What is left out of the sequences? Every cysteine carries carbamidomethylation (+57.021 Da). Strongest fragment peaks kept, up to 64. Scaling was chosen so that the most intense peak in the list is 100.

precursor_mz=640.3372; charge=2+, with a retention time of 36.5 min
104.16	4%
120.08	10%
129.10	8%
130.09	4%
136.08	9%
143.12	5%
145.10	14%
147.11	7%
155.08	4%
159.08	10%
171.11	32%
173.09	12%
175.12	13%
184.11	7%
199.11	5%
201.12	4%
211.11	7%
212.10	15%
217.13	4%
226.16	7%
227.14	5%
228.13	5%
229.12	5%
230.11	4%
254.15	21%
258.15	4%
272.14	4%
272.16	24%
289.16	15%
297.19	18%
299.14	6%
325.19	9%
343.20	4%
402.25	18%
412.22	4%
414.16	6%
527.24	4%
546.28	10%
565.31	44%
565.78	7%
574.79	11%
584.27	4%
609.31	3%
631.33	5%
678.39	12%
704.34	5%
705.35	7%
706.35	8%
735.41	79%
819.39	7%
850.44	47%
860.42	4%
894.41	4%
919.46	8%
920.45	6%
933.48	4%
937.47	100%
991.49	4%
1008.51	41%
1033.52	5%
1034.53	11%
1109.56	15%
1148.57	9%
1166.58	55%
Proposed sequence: IGTASN[+0.9840]GLYINR (prob. 99%)
Calculated monoisotopic mass: 1278.6568 Da
Error: +2.4 ppm
Intensity explained: 79%
Protein match: Uncharacterized protein LOC116306046 (LOC116306046, A0A6P8IXN9)
Peak identities: [(136.08, "immonium Y"), (143.12, "a2"), (145.10, "internal-TA-CO"), (155.08, "internal-TA-H2O"), (159.08, "internal-GT"), (171.11, "b2"), (173.09, "internal-TA"), (175.12, "y1"), (212.10, "internal-GTA-H2O"), (228.13, "internal-IN"), (230.11, "internal-GTA"), (254.15, "b3-H2O"), (272.14, "y2-NH3"), (272.16, "b3"), (289.16, "y2"), (325.19, "b4-H2O"), (343.20, "b4"), (402.25, "y3"), (412.22, "b5-H2O"), (527.24, "b6-H2O"), (546.28, "y10-H2O++"), (565.31, "y4"), (574.79, "y11-H2O++"), (584.27, "b7-H2O"), (631.33, "p-H2O++"), (678.39, "y5"), (735.41, "y6"), (850.44, "y7"), (860.42, "b9-H2O"), (919.46, "y8-H2O"), (920.45, "y8-NH3"), (937.47, "y8"), (1008.51, "y9"), (1109.56, "y10"), (1148.57, "y11-H2O"), (1166.58, "y11")]

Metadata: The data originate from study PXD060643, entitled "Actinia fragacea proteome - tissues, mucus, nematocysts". The origin of the sample is Actinia fragacea. Experimental condition: extract: SDT buffer protein extract, trypsin digest. Enzyme: trypsin. Instrument and fragmentation method: Q Exactive HF, HCD.